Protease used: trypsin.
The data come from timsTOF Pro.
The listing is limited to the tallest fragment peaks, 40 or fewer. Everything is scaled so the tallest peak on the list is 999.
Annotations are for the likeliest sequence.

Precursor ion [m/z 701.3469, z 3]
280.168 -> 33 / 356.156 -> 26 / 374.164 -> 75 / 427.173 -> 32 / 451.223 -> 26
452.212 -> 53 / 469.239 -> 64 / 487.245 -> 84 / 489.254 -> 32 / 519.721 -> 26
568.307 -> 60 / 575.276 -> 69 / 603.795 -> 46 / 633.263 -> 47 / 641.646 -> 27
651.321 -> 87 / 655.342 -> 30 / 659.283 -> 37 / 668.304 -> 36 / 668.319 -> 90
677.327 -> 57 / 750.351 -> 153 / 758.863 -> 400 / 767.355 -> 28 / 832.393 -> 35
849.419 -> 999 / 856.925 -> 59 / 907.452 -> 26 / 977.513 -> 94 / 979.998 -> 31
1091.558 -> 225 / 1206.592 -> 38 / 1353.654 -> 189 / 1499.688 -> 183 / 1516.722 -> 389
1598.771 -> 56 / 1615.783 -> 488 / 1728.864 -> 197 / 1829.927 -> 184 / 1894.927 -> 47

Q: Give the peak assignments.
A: {"651.321": "y_6", "849.419": "y_8", "977.513": "y_9", "489.254": "y_9 2+", "1091.558": "y_10", "1206.592": "y_11", "603.795": "y_11 2+", "1353.654": "y_12", "677.327": "y_12 2+", "1516.722": "y_13", "758.863": "y_13 2+", "1615.783": "y_14", "1728.864": "y_15", "1829.927": "y_16", "374.164": "b_4", "487.245": "b_5", "832.393": "y_8-NH3", "668.319": "y_12-H2O 2+", "1499.688": "y_13-NH3", "750.351": "y_13-NH3 2+", "1598.771": "y_14-NH3", "356.156": "b_4-H2O", "469.239": "b_5-H2O", "568.307": "b_6-H2O"}

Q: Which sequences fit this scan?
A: GSQTLVYFDNKPTGQYAGR
Match probability: 0.99
Other contenders: none close